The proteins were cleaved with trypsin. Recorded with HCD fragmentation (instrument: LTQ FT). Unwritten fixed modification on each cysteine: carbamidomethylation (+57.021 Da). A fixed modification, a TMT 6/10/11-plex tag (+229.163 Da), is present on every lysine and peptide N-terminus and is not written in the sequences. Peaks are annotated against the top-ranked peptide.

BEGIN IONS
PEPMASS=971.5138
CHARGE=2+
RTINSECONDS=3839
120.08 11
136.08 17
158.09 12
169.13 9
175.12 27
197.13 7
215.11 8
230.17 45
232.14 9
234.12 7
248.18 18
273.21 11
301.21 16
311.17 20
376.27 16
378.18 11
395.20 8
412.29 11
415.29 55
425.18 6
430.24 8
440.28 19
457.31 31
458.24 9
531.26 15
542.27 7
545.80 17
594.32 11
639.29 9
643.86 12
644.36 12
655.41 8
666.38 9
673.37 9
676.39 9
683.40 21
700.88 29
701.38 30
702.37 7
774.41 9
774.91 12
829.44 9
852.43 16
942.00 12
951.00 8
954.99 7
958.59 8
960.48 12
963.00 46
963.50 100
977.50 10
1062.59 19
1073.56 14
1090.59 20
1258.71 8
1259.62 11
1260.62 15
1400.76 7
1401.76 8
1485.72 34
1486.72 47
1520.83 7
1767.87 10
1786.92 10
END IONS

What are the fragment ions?
ion	m/z
y(1)	175.12
y(2)	232.14
y(3)	395.20
y(4)	542.27
y(7)	852.43
y(10)	1259.62
y(12)	1485.72
b(1)	301.21
b(2)	457.31
b(4)	683.40
b(6)	977.50
b(7)	1090.59
b(7)++	545.80
b(8)++	594.32
b(9)++	643.86
b(10)	1400.76
b(10)++	700.88
b(11)++	774.41
y(1)-NH3	158.09
y(2)-NH3	215.11
y(3)-NH3	378.18
y(5)-NH3	639.29
b(2)-NH3	440.28
b(4)-NH3	666.38
b(5)-NH3	829.44
b(6)-NH3	960.48
b(7)-NH3	1073.56
a(1)	273.21
a(4)	655.41
a(7)	1062.59
parent-NH3++	963.00
internal-PV-CO	169.13
internal-PV	197.13
internal-PVN	311.17
internal-NFY	425.18
internal-PVNF	458.24
immonium F	120.08
immonium Y	136.08
intact tag	230.17
b(9)++ iso1	644.36
b(10)++ iso1	701.38
b(11)++ iso1	774.91
parent-NH3++ iso1	963.50
y(10) iso1	1260.62
b(10) iso1	1401.76
y(12) iso1	1486.72

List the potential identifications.
ARPEYMLPVNFYGR (0.99)